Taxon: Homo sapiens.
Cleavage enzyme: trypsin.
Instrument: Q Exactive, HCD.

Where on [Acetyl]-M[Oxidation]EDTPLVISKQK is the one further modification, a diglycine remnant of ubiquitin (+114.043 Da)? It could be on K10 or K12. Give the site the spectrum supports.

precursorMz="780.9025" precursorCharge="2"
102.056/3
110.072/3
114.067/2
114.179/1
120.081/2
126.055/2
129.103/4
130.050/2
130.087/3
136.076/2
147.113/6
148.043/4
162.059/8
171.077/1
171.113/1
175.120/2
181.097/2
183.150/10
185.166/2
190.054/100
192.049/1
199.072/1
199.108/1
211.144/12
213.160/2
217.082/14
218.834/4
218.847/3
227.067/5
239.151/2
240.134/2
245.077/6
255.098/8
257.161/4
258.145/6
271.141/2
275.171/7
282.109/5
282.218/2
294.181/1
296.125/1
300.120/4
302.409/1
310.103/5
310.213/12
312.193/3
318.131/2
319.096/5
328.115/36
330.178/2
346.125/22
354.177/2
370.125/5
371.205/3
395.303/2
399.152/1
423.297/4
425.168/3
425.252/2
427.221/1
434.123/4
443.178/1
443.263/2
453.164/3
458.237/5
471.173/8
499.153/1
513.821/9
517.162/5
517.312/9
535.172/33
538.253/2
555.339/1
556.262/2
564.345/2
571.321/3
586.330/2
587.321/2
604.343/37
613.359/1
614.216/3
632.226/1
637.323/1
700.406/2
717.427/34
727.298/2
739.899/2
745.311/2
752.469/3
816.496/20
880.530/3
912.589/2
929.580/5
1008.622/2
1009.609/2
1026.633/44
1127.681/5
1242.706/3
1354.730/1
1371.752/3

The peptide is [Acetyl]-M[Oxidation]EDTPLVISK[GG]QK, with the modification on K10. ion(s): y1 at 147.113 and y2 at 275.171 | fits: K10 | does not fit: K12.

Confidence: high, 99%
Annotation:
102.056  imm(E)
129.103  y1-18
130.087  y1-17
147.113  y1
162.059  a1
171.113  int(TP-28)
181.097  int(TP-18)
183.150  int(PL-28)
185.166  int(LV-28)
190.054  b1
199.072  int(DT-18)
199.108  int(TP)
211.144  int(PL)
213.160  int(LV)
217.082  int(DT)
227.067  int(ED-18)
245.077  int(ED)
255.098  b2-64
257.161  y2-18
258.145  y2-17
275.171  y2
294.181  int(TPL-18)
310.213  int(PLV)
312.193  int(TPL)
319.096  b2
328.115  int(EDT-18)
330.178  int(SK[GG])
346.125  int(EDT)
370.125  b3-64
371.205  int(K[GG]Q)
423.297  int(PLVI)
425.252  int(ISK[GG]-18)
427.221  int(DTPL)
434.123  b3
443.178  int(EDTP)
443.263  int(ISK[GG])
458.237  int(SK[GG]Q)
471.173  b4-64
513.821  y8(2+)
517.162  b4-18
517.312  y3
535.172  b4
555.339  y9-18(2+)
564.345  y9(2+)
571.321  int(ISK[GG]Q)
586.330  y4-18
587.321  y4-17
604.343  y4
614.216  b5-18
632.226  b5
700.406  y5-17
717.427  y5
727.298  b6-18
745.311  b6
752.469  int(PLVISK[GG])
816.496  y6
929.580  y7
1008.622  y8-18
1009.609  y8-17
1026.633  y8
1127.681  y9
1242.706  y10
1354.730  y11-17
1371.752  y11